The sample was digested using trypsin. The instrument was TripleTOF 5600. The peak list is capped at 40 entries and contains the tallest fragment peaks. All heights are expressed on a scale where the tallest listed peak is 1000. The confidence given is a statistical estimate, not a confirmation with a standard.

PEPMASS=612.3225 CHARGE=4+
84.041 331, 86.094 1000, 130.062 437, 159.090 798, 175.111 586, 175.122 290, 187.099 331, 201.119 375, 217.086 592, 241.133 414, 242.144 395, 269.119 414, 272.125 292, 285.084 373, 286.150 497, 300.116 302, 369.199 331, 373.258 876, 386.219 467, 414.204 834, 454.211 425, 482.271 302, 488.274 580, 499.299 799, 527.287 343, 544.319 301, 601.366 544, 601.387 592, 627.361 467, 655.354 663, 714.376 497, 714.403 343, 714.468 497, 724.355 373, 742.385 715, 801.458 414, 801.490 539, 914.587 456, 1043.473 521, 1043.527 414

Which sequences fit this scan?
REQLQSWDTTSEALSLLDVVR
Certainty: 99%

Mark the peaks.
86.094 is immonium L/I, 373.258 is y3, 414.204 is b3, 499.299 is a4, 159.090 is immonium W, 742.385 is b6, 655.354 is b5, 488.274 is y4, 601.366 is y5, 801.490 is y7, 1043.473 is b8, 286.150 is b2, 386.219 is a3, 627.361 is a5, 527.287 is b4, 175.122 is y1

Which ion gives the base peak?
The ion at m/z 86.094 is immonium L/I, corresponding to the immonium ion of leucine or isoleucine.

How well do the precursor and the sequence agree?
The calculated m/z comes out at 612.3198, for an error of +4.5 ppm.

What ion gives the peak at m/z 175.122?
Assignment for m/z 175.122: y1, i.e. the last residue (R), charge 1+.

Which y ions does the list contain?
y1, y3, y4, y5 and y7.